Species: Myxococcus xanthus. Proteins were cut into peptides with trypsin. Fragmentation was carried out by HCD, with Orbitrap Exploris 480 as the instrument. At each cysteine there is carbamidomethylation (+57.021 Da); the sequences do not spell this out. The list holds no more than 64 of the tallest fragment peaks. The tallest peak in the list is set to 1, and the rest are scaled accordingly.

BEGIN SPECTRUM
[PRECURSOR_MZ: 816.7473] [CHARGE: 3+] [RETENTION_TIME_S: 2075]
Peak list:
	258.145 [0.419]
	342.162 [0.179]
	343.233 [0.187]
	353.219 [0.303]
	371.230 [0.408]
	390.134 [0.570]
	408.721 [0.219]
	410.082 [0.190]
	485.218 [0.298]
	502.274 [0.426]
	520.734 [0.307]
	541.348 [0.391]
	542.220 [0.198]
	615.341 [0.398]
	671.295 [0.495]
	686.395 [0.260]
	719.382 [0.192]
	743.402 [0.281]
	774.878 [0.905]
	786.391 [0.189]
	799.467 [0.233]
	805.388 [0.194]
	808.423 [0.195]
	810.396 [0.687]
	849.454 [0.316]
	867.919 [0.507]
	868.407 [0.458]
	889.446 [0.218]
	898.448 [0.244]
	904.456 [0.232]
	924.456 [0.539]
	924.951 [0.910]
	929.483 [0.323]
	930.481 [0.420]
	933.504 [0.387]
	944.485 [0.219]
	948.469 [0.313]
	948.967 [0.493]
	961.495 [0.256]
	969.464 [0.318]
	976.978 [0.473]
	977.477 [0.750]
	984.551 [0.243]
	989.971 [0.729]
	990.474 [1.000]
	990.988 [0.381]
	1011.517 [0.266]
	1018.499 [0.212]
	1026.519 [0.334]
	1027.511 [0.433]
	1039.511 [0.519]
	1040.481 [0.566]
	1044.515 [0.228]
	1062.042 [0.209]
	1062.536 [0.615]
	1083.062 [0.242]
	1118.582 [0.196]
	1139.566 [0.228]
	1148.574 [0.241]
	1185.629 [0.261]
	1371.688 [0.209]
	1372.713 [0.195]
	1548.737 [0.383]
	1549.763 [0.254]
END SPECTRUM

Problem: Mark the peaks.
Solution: 898.448 y7; 1011.517 y8; 1148.574 y9; 1548.737 y13; 774.878 y13²⁺; 810.396 y14²⁺; 867.919 y15²⁺; 924.456 y16²⁺; 989.971 y17²⁺; 1039.511 y18²⁺; 1139.566 y20²⁺; 258.145 b3; 371.230 b4; 353.219 b4-H2O; 343.233 a4; 924.951 y16²⁺+i; 990.474 y17²⁺+i

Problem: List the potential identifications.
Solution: VASIVMLDAPDSTHLDVFQFSR (near certain)

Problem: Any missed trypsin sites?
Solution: No, none.